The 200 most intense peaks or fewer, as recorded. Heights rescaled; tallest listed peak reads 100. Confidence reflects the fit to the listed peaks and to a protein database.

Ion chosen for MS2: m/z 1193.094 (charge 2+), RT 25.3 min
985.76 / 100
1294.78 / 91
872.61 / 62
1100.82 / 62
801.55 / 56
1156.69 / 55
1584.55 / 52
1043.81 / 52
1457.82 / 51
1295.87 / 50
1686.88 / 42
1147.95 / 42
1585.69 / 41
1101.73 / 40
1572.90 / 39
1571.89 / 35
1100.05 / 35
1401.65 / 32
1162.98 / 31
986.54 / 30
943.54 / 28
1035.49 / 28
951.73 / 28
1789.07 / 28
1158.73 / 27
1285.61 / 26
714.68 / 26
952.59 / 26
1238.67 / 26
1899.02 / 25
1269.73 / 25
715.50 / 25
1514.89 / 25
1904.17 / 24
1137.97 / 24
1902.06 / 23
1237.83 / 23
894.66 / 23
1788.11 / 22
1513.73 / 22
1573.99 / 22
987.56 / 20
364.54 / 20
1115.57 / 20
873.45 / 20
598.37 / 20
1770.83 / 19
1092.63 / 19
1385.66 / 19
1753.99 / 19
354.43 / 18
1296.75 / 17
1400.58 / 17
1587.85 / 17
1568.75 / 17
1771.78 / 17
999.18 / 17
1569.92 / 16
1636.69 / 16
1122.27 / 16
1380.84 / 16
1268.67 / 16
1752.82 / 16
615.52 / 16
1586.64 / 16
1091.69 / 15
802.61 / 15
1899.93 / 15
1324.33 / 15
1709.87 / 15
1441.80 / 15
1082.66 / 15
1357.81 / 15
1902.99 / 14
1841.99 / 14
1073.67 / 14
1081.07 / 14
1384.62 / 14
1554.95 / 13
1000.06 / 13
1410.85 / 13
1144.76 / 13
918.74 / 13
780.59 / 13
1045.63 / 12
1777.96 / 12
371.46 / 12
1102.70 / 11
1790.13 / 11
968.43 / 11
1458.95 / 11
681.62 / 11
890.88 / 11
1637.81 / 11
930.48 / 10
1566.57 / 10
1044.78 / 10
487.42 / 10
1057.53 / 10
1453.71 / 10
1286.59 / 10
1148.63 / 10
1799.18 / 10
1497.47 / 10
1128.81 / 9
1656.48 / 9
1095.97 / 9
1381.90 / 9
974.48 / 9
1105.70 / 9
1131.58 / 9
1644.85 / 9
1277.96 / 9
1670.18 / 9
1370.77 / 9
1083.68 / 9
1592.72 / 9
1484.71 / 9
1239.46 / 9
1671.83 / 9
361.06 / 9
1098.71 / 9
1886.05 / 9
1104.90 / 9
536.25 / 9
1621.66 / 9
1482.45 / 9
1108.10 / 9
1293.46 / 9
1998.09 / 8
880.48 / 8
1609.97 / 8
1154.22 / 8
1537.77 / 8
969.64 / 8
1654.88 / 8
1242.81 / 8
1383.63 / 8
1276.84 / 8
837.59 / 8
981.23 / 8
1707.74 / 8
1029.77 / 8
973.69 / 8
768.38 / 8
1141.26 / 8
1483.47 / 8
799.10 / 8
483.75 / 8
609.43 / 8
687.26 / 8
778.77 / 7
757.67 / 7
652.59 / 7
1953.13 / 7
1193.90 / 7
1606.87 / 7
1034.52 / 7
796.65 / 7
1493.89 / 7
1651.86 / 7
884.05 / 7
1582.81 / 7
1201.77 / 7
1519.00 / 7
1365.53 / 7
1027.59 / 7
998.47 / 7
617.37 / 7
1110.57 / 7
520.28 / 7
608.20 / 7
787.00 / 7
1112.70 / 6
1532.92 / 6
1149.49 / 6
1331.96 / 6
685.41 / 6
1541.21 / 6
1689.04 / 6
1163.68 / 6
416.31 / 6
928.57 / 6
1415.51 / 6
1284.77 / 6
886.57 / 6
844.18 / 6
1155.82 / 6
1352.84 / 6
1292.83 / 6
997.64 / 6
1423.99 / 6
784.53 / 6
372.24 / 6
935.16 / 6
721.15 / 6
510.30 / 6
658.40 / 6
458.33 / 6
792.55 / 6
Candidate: [Carbamidomethyl]-NQALNTDNYGHDLASVQALQR, 60%
Fragment assignments:
ion	m/z
y3	416.31
y4	487.42
b5	598.37
y5	615.52
y7-NH3	784.53
y7	801.55
y7 13C	802.61
y15^2	844.18
y8	872.61
y8 13C	873.45
y16^2	894.66
b8	928.57
y17^2	951.73
y9	985.76
y19^2	1043.81
y10-H2O	1082.66
b9	1091.69
y10	1100.82
y10 13C	1101.73
b10-NH3	1131.58
b10	1148.63
b10 13C	1149.49
y11	1237.83
b11	1285.61
b11 13C	1286.59
y12	1294.78
y12 13C	1295.87
b12-NH3	1383.63
b12	1400.58
y13	1457.82
y13 13C	1458.95
b13	1513.73
b13 13C	1514.89
y14	1571.89
y14 13C	1572.90
b15	1671.83
y15	1686.88
b16	1770.83
b16 13C	1771.78
b17	1899.02
b17 13C	1899.93
y17	1902.06
y17 13C	1902.99
y18-NH3	1998.09

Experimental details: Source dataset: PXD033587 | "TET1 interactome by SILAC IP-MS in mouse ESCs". The sample material stems from Mus musculus. The sample: material: embryonic stem cells; silac mix: empty vector IP (light) vs Tet1 FLAG IP (heavy). The protease used was trypsin. The instrument in this experiment was LTQ Orbitrap Velos; ions were fragmented by CID. MS2 resolution: low (0.5 m/z tolerance).